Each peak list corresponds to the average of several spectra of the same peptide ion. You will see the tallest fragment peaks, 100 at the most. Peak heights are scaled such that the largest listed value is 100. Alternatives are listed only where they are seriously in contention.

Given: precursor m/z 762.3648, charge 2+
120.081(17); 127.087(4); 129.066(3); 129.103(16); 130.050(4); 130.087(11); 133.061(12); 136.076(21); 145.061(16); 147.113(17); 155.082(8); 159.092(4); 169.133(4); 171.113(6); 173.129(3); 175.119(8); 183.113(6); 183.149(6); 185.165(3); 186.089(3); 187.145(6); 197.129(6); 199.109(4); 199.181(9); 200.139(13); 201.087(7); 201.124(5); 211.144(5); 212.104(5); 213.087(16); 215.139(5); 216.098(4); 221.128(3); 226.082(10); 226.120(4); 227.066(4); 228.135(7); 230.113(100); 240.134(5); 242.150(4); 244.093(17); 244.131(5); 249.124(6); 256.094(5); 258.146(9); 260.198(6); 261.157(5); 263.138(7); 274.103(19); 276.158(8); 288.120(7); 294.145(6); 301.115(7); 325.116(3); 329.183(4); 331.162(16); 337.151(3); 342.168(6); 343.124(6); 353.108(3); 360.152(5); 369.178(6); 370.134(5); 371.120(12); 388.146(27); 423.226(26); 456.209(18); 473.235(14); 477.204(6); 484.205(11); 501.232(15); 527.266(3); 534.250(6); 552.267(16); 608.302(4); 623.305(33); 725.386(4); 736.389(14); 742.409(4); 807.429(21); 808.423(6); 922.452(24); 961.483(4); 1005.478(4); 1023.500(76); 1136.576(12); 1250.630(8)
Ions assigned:
m/z 147.113: y1 +K
m/z 276.158: y2 +E
m/z 423.226: y3 +F
m/z 552.267: y4 +E
m/z 623.305: y5 +A
m/z 736.389: y6 +I
m/z 807.429: y7 +A
m/z 922.452: y8 +D
m/z 1023.500: y9 +T
m/z 1136.576: y10 +I
m/z 1250.630: y11 +N
m/z 145.061: b2 +SG
m/z 274.103: b3 +E
m/z 388.146: b4 +N
m/z 501.232: b5 +I
m/z 129.103: y1-H2O
m/z 130.087: y1-NH3
m/z 258.146: y2-H2O
m/z 534.250: y4-H2O
m/z 1005.478: y9-H2O
m/z 256.094: b3-H2O
m/z 370.134: b4-H2O
m/z 371.120: b4-NH3
m/z 484.205: b5-NH3
m/z 360.152: a4
m/z 473.235: a5
m/z 187.145: int IT-CO
m/z 197.129: int IT-H2O
m/z 200.139: int NI-CO
m/z 201.087: int AE
m/z 215.139: int IT
m/z 216.098: int EN-CO
m/z 226.082: int EN-H2O
m/z 228.135: int NI
m/z 244.093: int EN
m/z 288.120: int TDA
m/z 301.115: int GEN
m/z 329.183: int NIT
m/z 477.204: int AEFE
m/z 120.081: imm(F)
m/z 808.423: y7 isotope
Shortlist:
1. SGENITDAIAEFEK, probability 99%
Calculated mass: 1522.7151 Da; Explained intensity: 60%; Bond coverage: 12 of 13; Species: Escherichia coli; Stretches of unproven order: S1-G2

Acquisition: The sample was prepared from Escherichia coli. Spectra were acquired by HCD fragmentation.